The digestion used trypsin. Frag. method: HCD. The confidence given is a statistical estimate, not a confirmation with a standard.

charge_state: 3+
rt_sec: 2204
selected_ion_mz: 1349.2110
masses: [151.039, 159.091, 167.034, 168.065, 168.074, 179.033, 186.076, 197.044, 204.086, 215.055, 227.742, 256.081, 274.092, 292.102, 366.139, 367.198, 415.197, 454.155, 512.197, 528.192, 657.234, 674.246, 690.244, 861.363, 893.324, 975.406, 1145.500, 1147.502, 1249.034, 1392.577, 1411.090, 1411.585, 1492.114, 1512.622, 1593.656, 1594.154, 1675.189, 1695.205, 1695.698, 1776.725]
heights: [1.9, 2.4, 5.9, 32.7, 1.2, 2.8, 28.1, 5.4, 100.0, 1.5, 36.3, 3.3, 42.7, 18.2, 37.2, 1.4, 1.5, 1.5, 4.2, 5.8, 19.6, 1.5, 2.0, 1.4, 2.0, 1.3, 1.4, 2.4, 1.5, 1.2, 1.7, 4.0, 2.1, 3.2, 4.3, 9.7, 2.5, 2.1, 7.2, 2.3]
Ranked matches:
1. LDWLGNC(cam)SGLNDESYGYK, glycosylated (about 1955 Da of glycan, composition uncertain)	0.90
Interpreted peaks: 159.091 imm. W, 168.065 HexNAc-2H2O, 186.076 HexNAc-H2O, 204.086 HexNAc, 274.092 NeuAc-H2O, 292.102 NeuAc, 366.139 HexHexNAc, 367.198 y(3), 415.197 b(3), 528.192 Hex2HexNAc, 657.234 HexHexNAcNeuAc, 861.363 y(7), 975.406 y(8), 1147.502 Y1 2+, 1249.034 Y2 2+, 1392.577 y(12), 1411.090 Y4 2+, 1411.585 Y4 2+ isotope, 1492.114 Y5 2+